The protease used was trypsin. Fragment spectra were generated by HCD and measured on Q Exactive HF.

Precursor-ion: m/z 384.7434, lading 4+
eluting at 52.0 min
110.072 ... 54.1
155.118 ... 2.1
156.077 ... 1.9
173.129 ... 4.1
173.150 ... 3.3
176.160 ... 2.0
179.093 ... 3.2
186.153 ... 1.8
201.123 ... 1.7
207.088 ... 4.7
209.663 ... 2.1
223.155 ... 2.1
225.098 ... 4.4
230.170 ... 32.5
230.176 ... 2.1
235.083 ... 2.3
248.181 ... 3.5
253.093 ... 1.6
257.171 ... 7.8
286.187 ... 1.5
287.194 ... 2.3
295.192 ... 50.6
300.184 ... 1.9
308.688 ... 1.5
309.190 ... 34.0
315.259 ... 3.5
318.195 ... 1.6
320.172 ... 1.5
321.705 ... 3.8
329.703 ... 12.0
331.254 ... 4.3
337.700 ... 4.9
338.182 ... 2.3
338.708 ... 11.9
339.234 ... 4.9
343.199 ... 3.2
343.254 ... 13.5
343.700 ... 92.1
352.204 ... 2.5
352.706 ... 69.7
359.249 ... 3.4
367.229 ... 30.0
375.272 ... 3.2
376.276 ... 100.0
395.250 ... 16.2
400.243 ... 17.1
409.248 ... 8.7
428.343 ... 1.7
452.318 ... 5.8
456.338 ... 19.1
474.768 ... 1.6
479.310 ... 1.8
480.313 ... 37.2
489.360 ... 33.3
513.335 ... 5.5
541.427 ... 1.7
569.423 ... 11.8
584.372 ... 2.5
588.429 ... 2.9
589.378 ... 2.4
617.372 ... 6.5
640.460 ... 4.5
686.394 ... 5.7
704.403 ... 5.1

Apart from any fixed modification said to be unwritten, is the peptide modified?
Yes, it bears a TMT 6/10/11-plex tag on the N-terminus and a TMT 6/10/11-plex tag on K9.

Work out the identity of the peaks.
110.072: immonium H, 173.129: int(SI-28), 201.123: int(SI), 207.088: int(HS-18), 225.098: int(HS), 230.170: tag ion, 300.184: b3-18^2, 309.190: b3^2, 320.172: int(LHS-18), 338.182: int(LHS), 339.234: a1, 343.700: b4-18^2, 352.706: b4^2, 359.249: y1-17, 367.229: b1, 376.276: y1, 400.243: b5-18^2, 409.248: b5^2, 452.318: a2, 474.768: b6^2, 480.313: b2, 489.360: y2, 588.429: y3, 589.378: a3, 617.372: b3, 686.394: b4-18, 704.403: b4

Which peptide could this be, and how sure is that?
(tmt)-HLHSIMVLK(tmt)
Assignment confidence: 99%

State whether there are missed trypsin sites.
Missed sites: 0.

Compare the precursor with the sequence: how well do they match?
Theoretical m/z = 384.7429, thus error = +1.4 ppm.